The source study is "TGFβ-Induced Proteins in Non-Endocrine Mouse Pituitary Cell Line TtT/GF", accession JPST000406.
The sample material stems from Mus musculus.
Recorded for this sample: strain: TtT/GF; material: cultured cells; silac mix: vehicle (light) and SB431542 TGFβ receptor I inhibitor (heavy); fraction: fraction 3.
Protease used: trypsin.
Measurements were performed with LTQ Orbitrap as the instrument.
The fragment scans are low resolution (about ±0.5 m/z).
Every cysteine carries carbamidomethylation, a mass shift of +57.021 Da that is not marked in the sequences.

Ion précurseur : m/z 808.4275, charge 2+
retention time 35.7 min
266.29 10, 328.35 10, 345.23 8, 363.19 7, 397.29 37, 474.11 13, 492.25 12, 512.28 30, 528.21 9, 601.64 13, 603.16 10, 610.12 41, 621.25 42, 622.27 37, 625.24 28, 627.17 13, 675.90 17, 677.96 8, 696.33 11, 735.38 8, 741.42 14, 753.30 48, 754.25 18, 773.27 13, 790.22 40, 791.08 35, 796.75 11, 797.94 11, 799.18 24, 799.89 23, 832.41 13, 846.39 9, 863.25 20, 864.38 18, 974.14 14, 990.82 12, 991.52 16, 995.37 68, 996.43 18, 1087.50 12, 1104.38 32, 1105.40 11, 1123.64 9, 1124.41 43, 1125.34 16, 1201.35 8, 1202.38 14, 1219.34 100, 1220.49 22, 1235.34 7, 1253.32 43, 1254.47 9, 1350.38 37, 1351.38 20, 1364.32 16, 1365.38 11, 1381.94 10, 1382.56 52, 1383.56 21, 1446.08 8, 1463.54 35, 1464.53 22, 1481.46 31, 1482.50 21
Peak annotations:
y3: 397.29
y4: 512.28
y5: 625.24
y6: 696.33
y7: 753.30
y9: 995.37
y10: 1124.41
y11: 1253.32
y11^2+: 627.17
y12: 1382.56
y13: 1481.46
y13^2+: 741.42
b3: 363.19
b4: 492.25
b5: 621.25
b7: 863.25
b10: 1104.38
b11: 1219.34
b11^2+: 610.12
b12: 1350.38
b12^2+: 675.90
b13: 1463.54
y11-H2O: 1235.34
b3-H2O: 345.23
b4-H2O: 474.11
b5-H2O: 603.16
b11-H2O: 1201.35
b11-NH3: 1202.38
prec-H2O^2+: 799.18
y7 isotope: 754.25
y9 isotope: 996.43
b10 isotope: 1105.40
y10 isotope: 1125.34
b11 isotope: 1220.49
y11 isotope: 1254.47
b12 isotope: 1351.38
y12 isotope: 1383.56
y13 isotope: 1482.50
ID: K[Label:13C(6)]VEEENQGAIDMIK[Label:13C(6)], probability 99%
Modifications: a heavy SILAC label on K1 and a heavy SILAC label on K14
Chemical formula: C55[13C]12H114N18O25S
Matched intensity: 71%
Protein: Cytospin-B (Specc1, Q5SXY1)
Organism: Mus musculus
Residues whose order the peaks leave open: N6-Q7